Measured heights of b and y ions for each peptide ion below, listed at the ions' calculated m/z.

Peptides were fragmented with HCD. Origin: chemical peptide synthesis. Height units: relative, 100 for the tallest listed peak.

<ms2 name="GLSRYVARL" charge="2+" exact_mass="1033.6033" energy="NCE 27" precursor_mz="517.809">
<msms>
  <Peak mz="171.113" intensity="22" ann="b(2)"/>
  <Peak mz="414.246" intensity="11" ann="b(4)"/>
  <Peak mz="452.262" intensity="100" ann="b(8)++"/>
  <Peak mz="458.309" intensity="11" ann="y(4)"/>
  <Peak mz="621.372" intensity="44" ann="y(5)"/>
  <Peak mz="676.378" intensity="22" ann="b(6)"/>
  <Peak mz="747.415" intensity="22" ann="b(7)"/>
</msms>
</ms2>

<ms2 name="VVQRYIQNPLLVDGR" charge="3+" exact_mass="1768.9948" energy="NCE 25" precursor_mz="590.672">
<msms>
  <Peak mz="175.119" intensity="1" ann="y(1)"/>
  <Peak mz="199.144" intensity="14" ann="b(2)"/>
  <Peak mz="232.140" intensity="26" ann="y(2)"/>
  <Peak mz="280.164" intensity="1" ann="y(5)++"/>
  <Peak mz="323.687" intensity="2" ann="b(5)++"/>
  <Peak mz="327.203" intensity="1" ann="b(3)"/>
  <Peak mz="347.167" intensity="12" ann="y(3)"/>
  <Peak mz="380.229" intensity="3" ann="b(6)++"/>
  <Peak mz="385.232" intensity="48" ann="y(7)++"/>
  <Peak mz="442.253" intensity="5" ann="y(8)++"/>
  <Peak mz="444.259" intensity="12" ann="b(7)++"/>
  <Peak mz="446.236" intensity="48" ann="y(4)"/>
  <Peak mz="483.304" intensity="4" ann="b(4)"/>
  <Peak mz="501.280" intensity="41" ann="b(8)++"/>
  <Peak mz="506.283" intensity="1" ann="y(9)++"/>
  <Peak mz="549.806" intensity="21" ann="b(9)++"/>
  <Peak mz="559.320" intensity="100" ann="y(5)"/>
  <Peak mz="606.348" intensity="7" ann="b(10)++"/>
  <Peak mz="646.367" intensity="8" ann="b(5)"/>
  <Peak mz="662.890" intensity="3" ann="b(11)++"/>
  <Peak mz="672.404" intensity="21" ann="y(6)"/>
  <Peak mz="722.407" intensity="4" ann="y(12)++"/>
  <Peak mz="759.451" intensity="20" ann="b(6)"/>
  <Peak mz="769.457" intensity="61" ann="y(7)"/>
  <Peak mz="786.436" intensity="31" ann="y(13)++"/>
  <Peak mz="835.970" intensity="6" ann="y(14)++"/>
  <Peak mz="883.500" intensity="19" ann="y(8)"/>
  <Peak mz="887.510" intensity="21" ann="b(7)"/>
  <Peak mz="1001.553" intensity="52" ann="b(8)"/>
  <Peak mz="1011.558" intensity="3" ann="y(9)"/>
  <Peak mz="1211.690" intensity="3" ann="b(10)"/>
</msms>
</ms2>

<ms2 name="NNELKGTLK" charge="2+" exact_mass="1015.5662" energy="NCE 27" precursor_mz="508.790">
<msms>
  <Peak mz="147.113" intensity="77" ann="y(1)"/>
  <Peak mz="229.093" intensity="79" ann="b(2)"/>
  <Peak mz="260.197" intensity="18" ann="y(2)"/>
  <Peak mz="358.136" intensity="67" ann="b(3)"/>
  <Peak mz="361.245" intensity="10" ann="y(3)"/>
  <Peak mz="394.747" intensity="7" ann="y(7)++"/>
  <Peak mz="418.266" intensity="100" ann="y(4)"/>
  <Peak mz="451.769" intensity="95" ann="y(8)++"/>
  <Peak mz="471.220" intensity="17" ann="b(4)"/>
  <Peak mz="546.361" intensity="55" ann="y(5)"/>
  <Peak mz="659.445" intensity="86" ann="y(6)"/>
  <Peak mz="757.384" intensity="21" ann="b(7)"/>
  <Peak mz="788.488" intensity="89" ann="y(7)"/>
  <Peak mz="870.468" intensity="35" ann="b(8)"/>
  <Peak mz="902.531" intensity="13" ann="y(8)"/>
</msms>
</ms2>

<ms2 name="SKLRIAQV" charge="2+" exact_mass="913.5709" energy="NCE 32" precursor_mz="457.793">
<msms>
  <Peak mz="118.086" intensity="18" ann="y(1)"/>
  <Peak mz="216.134" intensity="20" ann="b(2)"/>
  <Peak mz="243.163" intensity="2" ann="b(4)++"/>
  <Peak mz="246.145" intensity="6" ann="y(2)"/>
  <Peak mz="299.705" intensity="2" ann="b(5)++"/>
  <Peak mz="317.182" intensity="1" ann="y(3)"/>
  <Peak mz="329.218" intensity="5" ann="b(3)"/>
  <Peak mz="335.224" intensity="9" ann="b(6)++"/>
  <Peak mz="399.253" intensity="19" ann="b(7)++"/>
  <Peak mz="414.277" intensity="6" ann="y(7)++"/>
  <Peak mz="485.319" intensity="19" ann="b(4)"/>
  <Peak mz="586.367" intensity="20" ann="y(5)"/>
  <Peak mz="598.404" intensity="9" ann="b(5)"/>
  <Peak mz="669.441" intensity="40" ann="b(6)"/>
  <Peak mz="699.451" intensity="100" ann="y(6)"/>
  <Peak mz="797.499" intensity="31" ann="b(7)"/>
  <Peak mz="827.546" intensity="2" ann="y(7)"/>
</msms>
</ms2>

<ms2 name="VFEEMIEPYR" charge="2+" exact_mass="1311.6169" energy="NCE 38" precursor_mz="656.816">
<msms>
  <Peak mz="175.119" intensity="31" ann="y(1)"/>
  <Peak mz="247.144" intensity="43" ann="b(2)"/>
  <Peak mz="338.182" intensity="3" ann="y(2)"/>
  <Peak mz="376.187" intensity="10" ann="b(3)"/>
  <Peak mz="435.235" intensity="100" ann="y(3)"/>
  <Peak mz="505.229" intensity="5" ann="b(4)"/>
  <Peak mz="564.278" intensity="35" ann="y(4)"/>
  <Peak mz="677.362" intensity="42" ann="y(5)"/>
  <Peak mz="808.402" intensity="42" ann="y(6)"/>
  <Peak mz="937.445" intensity="43" ann="y(7)"/>
  <Peak mz="1066.487" intensity="53" ann="y(8)"/>
  <Peak mz="1213.556" intensity="11" ann="y(9)"/>
</msms>
</ms2>

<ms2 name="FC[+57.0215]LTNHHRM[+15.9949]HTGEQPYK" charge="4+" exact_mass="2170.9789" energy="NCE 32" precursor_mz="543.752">
<msms>
  <Peak mz="147.113" intensity="24" ann="y(1)"/>
  <Peak mz="308.106" intensity="32" ann="b(2)"/>
  <Peak mz="310.176" intensity="7" ann="y(2)"/>
  <Peak mz="387.174" intensity="1" ann="b(6)++"/>
  <Peak mz="407.229" intensity="23" ann="y(3)"/>
  <Peak mz="411.703" intensity="2" ann="y(7)++"/>
  <Peak mz="467.223" intensity="2" ann="y(11)+++"/>
  <Peak mz="512.909" intensity="6" ann="y(12)+++"/>
  <Peak mz="550.923" intensity="3" ann="y(13)+++"/>
  <Peak mz="584.606" intensity="24" ann="y(14)+++"/>
  <Peak mz="622.301" intensity="94" ann="y(15)+++"/>
  <Peak mz="631.801" intensity="7" ann="y(10)++"/>
  <Peak mz="675.644" intensity="80" ann="y(16)+++"/>
  <Peak mz="675.965" intensity="100" ann="b(16)+++"/>
  <Peak mz="700.330" intensity="14" ann="y(11)++"/>
  <Peak mz="721.352" intensity="16" ann="y(6)"/>
  <Peak mz="768.860" intensity="8" ann="y(12)++"/>
  <Peak mz="819.357" intensity="7" ann="b(13)++"/>
  <Peak mz="822.399" intensity="8" ann="y(7)"/>
  <Peak mz="825.881" intensity="3" ann="y(13)++"/>
  <Peak mz="876.405" intensity="6" ann="y(14)++"/>
  <Peak mz="883.386" intensity="12" ann="b(14)++"/>
</msms>
</ms2>

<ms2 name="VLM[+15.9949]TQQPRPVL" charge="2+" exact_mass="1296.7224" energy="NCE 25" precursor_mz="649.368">
<msms>
  <Peak mz="132.102" intensity="1" ann="y(1)"/>
  <Peak mz="213.160" intensity="20" ann="b(2)"/>
  <Peak mz="328.223" intensity="13" ann="y(3)"/>
  <Peak mz="360.195" intensity="22" ann="b(3)"/>
  <Peak mz="461.243" intensity="7" ann="b(4)"/>
  <Peak mz="484.324" intensity="6" ann="y(4)"/>
  <Peak mz="485.761" intensity="3" ann="b(8)++"/>
  <Peak mz="534.287" intensity="20" ann="b(9)++"/>
  <Peak mz="543.292" intensity="32" ann="y(9)++"/>
  <Peak mz="581.377" intensity="100" ann="y(5)"/>
  <Peak mz="583.821" intensity="11" ann="b(10)++"/>
  <Peak mz="589.301" intensity="13" ann="b(5)"/>
  <Peak mz="599.834" intensity="19" ann="y(10)++"/>
  <Peak mz="709.436" intensity="40" ann="y(6)"/>
  <Peak mz="717.360" intensity="21" ann="b(6)"/>
  <Peak mz="837.494" intensity="23" ann="y(7)"/>
  <Peak mz="938.542" intensity="56" ann="y(8)"/>
  <Peak mz="970.514" intensity="14" ann="b(8)"/>
  <Peak mz="1067.567" intensity="4" ann="b(9)"/>
  <Peak mz="1085.577" intensity="38" ann="y(9)"/>
  <Peak mz="1198.661" intensity="1" ann="y(10)"/>
</msms>
</ms2>

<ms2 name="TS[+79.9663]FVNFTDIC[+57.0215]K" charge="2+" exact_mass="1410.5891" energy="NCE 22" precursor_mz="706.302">
<msms>
  <Peak mz="147.113" intensity="10" ann="y(1)"/>
  <Peak mz="269.053" intensity="9" ann="b(2)"/>
  <Peak mz="307.143" intensity="23" ann="y(2)"/>
  <Peak mz="416.122" intensity="4" ann="b(3)"/>
  <Peak mz="420.228" intensity="11" ann="y(3)"/>
  <Peak mz="515.190" intensity="19" ann="b(4)"/>
  <Peak mz="535.254" intensity="15" ann="y(4)"/>
  <Peak mz="572.279" intensity="4" ann="y(9)++"/>
  <Peak mz="629.233" intensity="7" ann="b(5)"/>
  <Peak mz="636.302" intensity="45" ann="y(5)"/>
  <Peak mz="783.371" intensity="39" ann="y(6)"/>
  <Peak mz="897.413" intensity="100" ann="y(7)"/>
  <Peak mz="996.482" intensity="32" ann="y(8)"/>
  <Peak mz="1143.550" intensity="16" ann="y(9)"/>
</msms>
</ms2>

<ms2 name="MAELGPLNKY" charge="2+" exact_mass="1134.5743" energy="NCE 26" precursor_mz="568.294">
<msms>
  <Peak mz="182.081" intensity="11" ann="y(1)"/>
  <Peak mz="203.085" intensity="71" ann="b(2)"/>
  <Peak mz="310.176" intensity="14" ann="y(2)"/>
  <Peak mz="317.682" intensity="3" ann="y(5)++"/>
  <Peak mz="332.127" intensity="100" ann="b(3)"/>
  <Peak mz="346.192" intensity="5" ann="y(6)++"/>
  <Peak mz="402.734" intensity="3" ann="y(7)++"/>
  <Peak mz="424.219" intensity="16" ann="y(3)"/>
  <Peak mz="445.212" intensity="19" ann="b(4)"/>
  <Peak mz="467.256" intensity="6" ann="y(8)++"/>
  <Peak mz="477.758" intensity="2" ann="b(9)++"/>
  <Peak mz="502.233" intensity="10" ann="b(5)"/>
  <Peak mz="502.774" intensity="3" ann="y(9)++"/>
  <Peak mz="537.303" intensity="2" ann="y(4)"/>
  <Peak mz="634.356" intensity="30" ann="y(5)"/>
  <Peak mz="691.377" intensity="67" ann="y(6)"/>
  <Peak mz="712.370" intensity="3" ann="b(7)"/>
  <Peak mz="804.461" intensity="29" ann="y(7)"/>
  <Peak mz="826.413" intensity="3" ann="b(8)"/>
  <Peak mz="933.504" intensity="30" ann="y(8)"/>
  <Peak mz="954.508" intensity="2" ann="b(9)"/>
  <Peak mz="1004.541" intensity="20" ann="y(9)"/>
</msms>
</ms2>

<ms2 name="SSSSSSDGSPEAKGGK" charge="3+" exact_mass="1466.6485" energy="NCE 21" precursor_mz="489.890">
<msms>
  <Peak mz="175.071" intensity="23" ann="b(2)"/>
  <Peak mz="343.695" intensity="6" ann="y(7)++"/>
  <Peak mz="415.722" intensity="3" ann="y(9)++"/>
  <Peak mz="473.235" intensity="3" ann="y(10)++"/>
  <Peak mz="516.751" intensity="10" ann="y(11)++"/>
  <Peak mz="560.267" intensity="16" ann="y(12)++"/>
  <Peak mz="603.784" intensity="26" ann="y(13)++"/>
  <Peak mz="647.299" intensity="100" ann="y(14)++"/>
  <Peak mz="686.383" intensity="5" ann="y(7)"/>
  <Peak mz="690.815" intensity="10" ann="y(15)++"/>
  <Peak mz="830.437" intensity="1" ann="y(9)"/>
</msms>
</ms2>

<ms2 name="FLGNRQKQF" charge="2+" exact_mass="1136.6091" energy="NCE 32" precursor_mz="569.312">
<msms>
  <Peak mz="166.086" intensity="18" ann="y(1)"/>
  <Peak mz="261.160" intensity="13" ann="b(2)"/>
  <Peak mz="294.145" intensity="5" ann="y(2)"/>
  <Peak mz="422.240" intensity="6" ann="y(3)"/>
  <Peak mz="422.743" intensity="4" ann="b(7)++"/>
  <Peak mz="439.236" intensity="9" ann="y(7)++"/>
  <Peak mz="486.772" intensity="51" ann="b(8)++"/>
  <Peak mz="495.778" intensity="24" ann="y(8)++"/>
  <Peak mz="588.325" intensity="5" ann="b(5)"/>
  <Peak mz="716.384" intensity="9" ann="b(6)"/>
  <Peak mz="820.442" intensity="5" ann="y(6)"/>
  <Peak mz="844.479" intensity="48" ann="b(7)"/>
  <Peak mz="877.464" intensity="100" ann="y(7)"/>
  <Peak mz="990.548" intensity="12" ann="y(8)"/>
</msms>
</ms2>

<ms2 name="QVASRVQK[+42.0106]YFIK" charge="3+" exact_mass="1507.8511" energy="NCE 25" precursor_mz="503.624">
<msms>
  <Peak mz="147.113" intensity="5" ann="y(1)"/>
  <Peak mz="228.134" intensity="4" ann="b(2)"/>
  <Peak mz="260.197" intensity="3" ann="y(2)"/>
  <Peak mz="407.265" intensity="2" ann="y(3)"/>
  <Peak mz="562.335" intensity="7" ann="y(8)++"/>
  <Peak mz="570.329" intensity="6" ann="y(4)"/>
  <Peak mz="605.851" intensity="35" ann="y(9)++"/>
  <Peak mz="641.373" intensity="100" ann="b(6)"/>
  <Peak mz="690.904" intensity="7" ann="y(11)++"/>
  <Peak mz="740.434" intensity="5" ann="y(5)"/>
  <Peak mz="769.432" intensity="2" ann="b(7)"/>
  <Peak mz="868.493" intensity="2" ann="y(6)"/>
</msms>
</ms2>

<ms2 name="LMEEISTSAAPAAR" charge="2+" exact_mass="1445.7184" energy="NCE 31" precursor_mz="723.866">
<msms>
  <Peak mz="175.119" intensity="9" ann="y(1)"/>
  <Peak mz="245.132" intensity="18" ann="b(2)"/>
  <Peak mz="374.174" intensity="14" ann="b(3)"/>
  <Peak mz="414.246" intensity="22" ann="y(4)"/>
  <Peak mz="485.283" intensity="16" ann="y(5)"/>
  <Peak mz="503.217" intensity="26" ann="b(4)"/>
  <Peak mz="556.320" intensity="17" ann="y(6)"/>
  <Peak mz="616.301" intensity="5" ann="b(5)"/>
  <Peak mz="643.352" intensity="28" ann="y(7)"/>
  <Peak mz="744.400" intensity="28" ann="y(8)"/>
  <Peak mz="831.432" intensity="100" ann="y(9)"/>
  <Peak mz="944.516" intensity="34" ann="y(10)"/>
  <Peak mz="1073.559" intensity="18" ann="y(11)"/>
  <Peak mz="1202.601" intensity="22" ann="y(12)"/>
</msms>
</ms2>

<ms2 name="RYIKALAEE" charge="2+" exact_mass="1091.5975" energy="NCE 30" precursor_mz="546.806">
<msms>
  <Peak mz="148.060" intensity="39" ann="y(1)"/>
  <Peak mz="277.103" intensity="46" ann="y(2)"/>
  <Peak mz="316.698" intensity="13" ann="b(5)++"/>
  <Peak mz="320.172" intensity="7" ann="b(2)"/>
  <Peak mz="348.140" intensity="29" ann="y(3)"/>
  <Peak mz="373.240" intensity="17" ann="b(6)++"/>
  <Peak mz="408.758" intensity="29" ann="b(7)++"/>
  <Peak mz="433.256" intensity="47" ann="b(3)"/>
  <Peak mz="461.224" intensity="12" ann="y(4)"/>
  <Peak mz="473.279" intensity="95" ann="b(8)++"/>
  <Peak mz="561.351" intensity="50" ann="b(4)"/>
  <Peak mz="632.388" intensity="65" ann="b(5)"/>
  <Peak mz="660.356" intensity="11" ann="y(6)"/>
  <Peak mz="745.472" intensity="100" ann="b(6)"/>
  <Peak mz="816.509" intensity="87" ann="b(7)"/>
  <Peak mz="945.552" intensity="18" ann="b(8)"/>
</msms>
</ms2>